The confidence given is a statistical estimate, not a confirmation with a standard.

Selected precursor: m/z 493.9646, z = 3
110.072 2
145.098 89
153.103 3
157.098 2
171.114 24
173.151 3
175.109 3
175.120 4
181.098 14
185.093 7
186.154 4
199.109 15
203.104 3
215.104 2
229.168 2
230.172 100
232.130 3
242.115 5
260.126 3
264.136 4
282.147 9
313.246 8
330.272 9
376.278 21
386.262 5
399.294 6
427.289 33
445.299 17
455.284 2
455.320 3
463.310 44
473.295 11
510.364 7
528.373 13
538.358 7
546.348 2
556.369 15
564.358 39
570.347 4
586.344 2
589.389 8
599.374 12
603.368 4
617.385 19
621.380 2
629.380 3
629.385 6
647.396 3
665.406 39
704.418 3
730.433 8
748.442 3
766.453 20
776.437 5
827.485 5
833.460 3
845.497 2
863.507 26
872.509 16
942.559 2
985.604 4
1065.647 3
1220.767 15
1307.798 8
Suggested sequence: (ac)-MQK(tmt)RTTSK(tmt)
Certainty: fairly confident
Modified residues: acetylation on the N-terminus, a TMT 6/10/11-plex tag on K3 and a TMT 6/10/11-plex tag on K8
Chemical formula: C57[13C]8H116N16[15N]2O18S
Calculated mass: 1478.8645 Da
Explained intensity: 35%
Bonds covered: 4 of 7
Protein match: DUF1484 family protein (DDK22_21175, A0A367PHI8)
Organism: Cupriavidus necator
Residues whose order the peaks leave open: M1-R4
Fragment assignments: [(230.172, "cleaved tag"), (463.310, "y2"), (564.358, "y3"), (665.406, "y4"), (376.278, "y1"), (445.299, "y2-H2O"), (647.396, "y4-H2O"), (546.348, "y3-H2O")]

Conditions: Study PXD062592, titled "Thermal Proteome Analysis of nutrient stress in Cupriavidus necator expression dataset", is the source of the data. Source organism: Cupriavidus necator H16. Recorded for this sample: strain: H16; material: cells. Protease used: trypsin. What were the spectra measured on? Q Exactive. Charge deconvolution was applied to those fragments whose charge was readable.